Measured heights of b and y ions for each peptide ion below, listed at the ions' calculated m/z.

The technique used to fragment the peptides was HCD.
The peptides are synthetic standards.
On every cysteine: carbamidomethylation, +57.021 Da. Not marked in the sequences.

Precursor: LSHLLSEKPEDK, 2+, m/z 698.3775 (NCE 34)
147.113 16 y1
201.123 4 b2
262.140 21 y2
338.182 100 b3
391.182 3 y3
451.266 39 b4
488.235 86 y4
564.350 13 b5
598.320 44 y10 2+
616.330 21 y5
625.325 4 b11 2+
641.836 16 y11 2+
651.382 4 b6
745.373 9 y6
780.425 5 b7
832.405 48 y7
908.520 7 b8
945.489 77 y8
1058.573 47 y9
1134.615 4 b10
1195.632 3 y10
1249.642 3 b11

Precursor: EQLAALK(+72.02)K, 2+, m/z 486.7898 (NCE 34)
147.113 51 y1
258.108 33 b2
301.697 1 y5 2+
347.229 98 y2
358.239 1 y6 2+
371.193 4 b3
460.313 52 y3
531.350 83 y4
602.387 100 y5
715.471 61 y6

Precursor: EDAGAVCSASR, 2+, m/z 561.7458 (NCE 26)
175.119 2 y1
245.077 16 b2
262.151 7 y2
290.629 1 y5 2+
316.114 7 b3
333.188 6 y3
340.163 7 y6 2+
373.135 4 b4
375.682 3 y7 2+
404.193 6 y8 2+
420.220 23 y4
439.711 15 y9 2+
444.173 14 b5
497.225 8 y10 2+
543.241 7 b6
580.251 100 y5
679.319 69 y6
703.272 1 b7
750.356 16 y7
807.378 28 y8
878.415 16 y9
993.442 1 y10

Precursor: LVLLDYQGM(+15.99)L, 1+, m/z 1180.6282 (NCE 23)
213.160 3 b2
279.137 4 y2
326.244 12 b3
336.159 10 y3
439.328 9 b4
464.217 50 y4
554.355 21 b5
627.281 68 y5
717.418 45 b6
742.308 54 y6
845.477 100 b7
855.392 47 y7
902.498 43 b8
968.476 68 y8
1049.534 88 b9
1067.544 3 y9

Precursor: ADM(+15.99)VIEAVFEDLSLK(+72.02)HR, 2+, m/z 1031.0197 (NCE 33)
175.119 23 y1
187.071 2 b2
312.178 16 y2
334.107 100 b3
433.175 51 b4
512.294 14 y3
546.259 10 b5
625.378 8 y4
675.302 10 b6
712.410 19 y5
746.339 14 b7
758.394 3 y12 2+
825.494 45 y6
845.407 4 b8
940.521 27 y7
1069.564 32 y8
1216.632 97 y9
1315.700 49 y10
1386.738 58 y11
1515.780 62 y12
1628.864 28 y13
1727.933 4 y14

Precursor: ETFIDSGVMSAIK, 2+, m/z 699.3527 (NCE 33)
147.113 10 y1
231.098 16 b2
260.197 8 y2
331.234 9 y3
378.166 11 b3
418.266 19 y4
491.250 1 b4
549.307 20 y5
584.308 1 y11 2+
606.277 1 b5
648.375 6 y6
705.396 19 y7
750.330 1 b7
792.428 40 y8
849.399 1 b8
907.455 100 y9
1020.539 37 y10
1167.608 18 y11
1268.656 1 y12

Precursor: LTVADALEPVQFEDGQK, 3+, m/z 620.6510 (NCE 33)
147.113 20 y1
215.139 27 b2
275.171 5 y2
314.207 3 b3
332.193 42 y3
362.169 4 y6 2+
385.245 7 b4
447.220 34 y4
500.271 11 b5
524.259 36 y9 2+
571.309 28 b6
576.262 31 y5
684.393 12 b7
723.331 100 y6
813.435 16 b8
851.389 83 y7
910.488 3 b9
950.458 26 y8
1047.510 86 y9
1176.553 9 y10

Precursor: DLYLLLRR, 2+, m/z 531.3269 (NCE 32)
175.119 46 y1
229.118 22 b2
279.198 2 y4 2+
331.220 3 y2
335.740 6 y5 2+
392.182 19 b3
417.271 24 y6 2+
444.304 7 y3
473.813 100 y7 2+
505.266 8 b4
557.388 10 y4
618.350 3 b5
670.472 9 y5
887.535 16 b7

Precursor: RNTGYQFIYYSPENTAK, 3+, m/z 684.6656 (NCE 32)
147.113 5 y1
319.198 5 y3
330.172 14 y6 2+
360.675 14 b6 2+
429.220 13 b4
433.241 10 y4
434.209 19 b7 2+
490.751 4 b8 2+
592.284 21 b5
593.293 6 y10 2+
659.336 67 y6
720.342 74 b6
746.368 62 y7
867.411 100 b7
909.431 55 y8
980.495 46 b8
1072.495 55 y9
1143.558 13 b9
1185.579 6 y10

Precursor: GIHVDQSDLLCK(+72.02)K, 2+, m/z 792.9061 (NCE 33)
147.113 15 y1
171.113 5 b2
308.172 100 b3
347.229 35 y2
407.240 22 b4
522.267 13 b5
650.326 4 b6
852.385 10 b8
965.469 20 b9
1078.553 23 b10
1414.699 8 y11